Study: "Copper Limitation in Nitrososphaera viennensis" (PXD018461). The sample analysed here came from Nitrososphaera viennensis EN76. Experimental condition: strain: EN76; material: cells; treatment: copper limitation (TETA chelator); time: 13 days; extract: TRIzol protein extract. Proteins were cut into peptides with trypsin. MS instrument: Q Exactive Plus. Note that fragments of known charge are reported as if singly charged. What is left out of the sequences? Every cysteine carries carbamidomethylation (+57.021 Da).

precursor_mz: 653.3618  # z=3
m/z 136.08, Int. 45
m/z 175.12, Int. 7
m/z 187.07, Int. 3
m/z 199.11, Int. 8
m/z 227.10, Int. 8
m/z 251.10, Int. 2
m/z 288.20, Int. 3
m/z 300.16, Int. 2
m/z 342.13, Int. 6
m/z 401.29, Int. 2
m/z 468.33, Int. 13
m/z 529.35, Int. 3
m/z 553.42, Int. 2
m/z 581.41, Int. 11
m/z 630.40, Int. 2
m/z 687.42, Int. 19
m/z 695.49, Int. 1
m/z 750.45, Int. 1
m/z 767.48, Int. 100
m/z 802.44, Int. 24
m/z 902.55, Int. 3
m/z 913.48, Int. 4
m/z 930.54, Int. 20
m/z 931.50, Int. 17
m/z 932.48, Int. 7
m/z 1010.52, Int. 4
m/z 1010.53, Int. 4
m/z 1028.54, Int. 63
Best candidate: RIVVIADYPEDGTQLLR 99%
Molecular formula: C87H144N24O27
Theoretical neutral mass: 1957.0633 Da
Precursor error: +0.2 ppm
Explained intensity: 92%
Protein: Putative CMP/dCMP deaminase zinc-binding (NVIE_018420, A0A060HKT7)
Residues: 160-176
Fragment assignments:
136.08,immonium Y
175.12,y1
187.07,int AD
199.11,int PE-CO
227.10,int PE
288.20,y2
300.16,int IAD
342.13,int PED
401.29,y3
468.33,b4
529.35,y4
553.42,a5
581.41,b5
630.40,y5
687.42,y6
750.45,b7-NH3
767.48,b7
802.44,y7
902.55,a8
913.48,y8-H2O
930.54,b8
1010.52,y9-H2O
1028.54,y9